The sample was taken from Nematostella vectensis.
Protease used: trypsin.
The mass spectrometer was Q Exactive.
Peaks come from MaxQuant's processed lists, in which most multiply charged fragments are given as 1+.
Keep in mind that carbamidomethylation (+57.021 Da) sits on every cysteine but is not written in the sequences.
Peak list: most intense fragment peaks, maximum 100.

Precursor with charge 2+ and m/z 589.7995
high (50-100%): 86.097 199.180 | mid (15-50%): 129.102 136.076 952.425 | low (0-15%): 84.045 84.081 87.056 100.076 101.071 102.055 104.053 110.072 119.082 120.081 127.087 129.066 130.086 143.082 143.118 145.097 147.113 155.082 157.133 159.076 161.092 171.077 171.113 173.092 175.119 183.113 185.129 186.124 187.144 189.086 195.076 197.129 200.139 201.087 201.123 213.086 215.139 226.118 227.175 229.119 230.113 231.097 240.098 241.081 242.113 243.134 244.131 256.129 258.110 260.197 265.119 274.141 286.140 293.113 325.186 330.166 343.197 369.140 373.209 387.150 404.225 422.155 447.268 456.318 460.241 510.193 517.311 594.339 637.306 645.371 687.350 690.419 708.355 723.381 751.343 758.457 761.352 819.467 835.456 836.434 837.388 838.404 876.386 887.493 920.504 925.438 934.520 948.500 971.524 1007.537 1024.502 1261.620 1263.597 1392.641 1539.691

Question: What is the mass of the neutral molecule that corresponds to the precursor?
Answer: Take the m/z, subtract 1.00728, multiply what remains by 2, and you get 1177.584 Da.

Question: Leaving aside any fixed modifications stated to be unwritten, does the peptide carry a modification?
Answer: Modifications to report: none.

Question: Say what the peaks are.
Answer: y1 +K = 147.11; y3 +PE = 373.21; y4 +S = 460.24; y6 +TF = 708.36; y8 +DE = 952.43; b2 +LI = 227.18; y1-H2O = 129.10; y1-NH3 = 130.09; a2 = 199.18; imm(E-H2O) = 84.05; imm(K-NH3) = 84.08; imm(L/I) = 86.10; imm(E) = 102.06; imm(F) = 120.08

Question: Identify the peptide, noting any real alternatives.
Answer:
- LIDETFSPEK (almost certain, 99%)

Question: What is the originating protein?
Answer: Ig-like domain-containing protein (NEMVEDRAFT_v1g246645, A7SPS4), residues 195 to 204.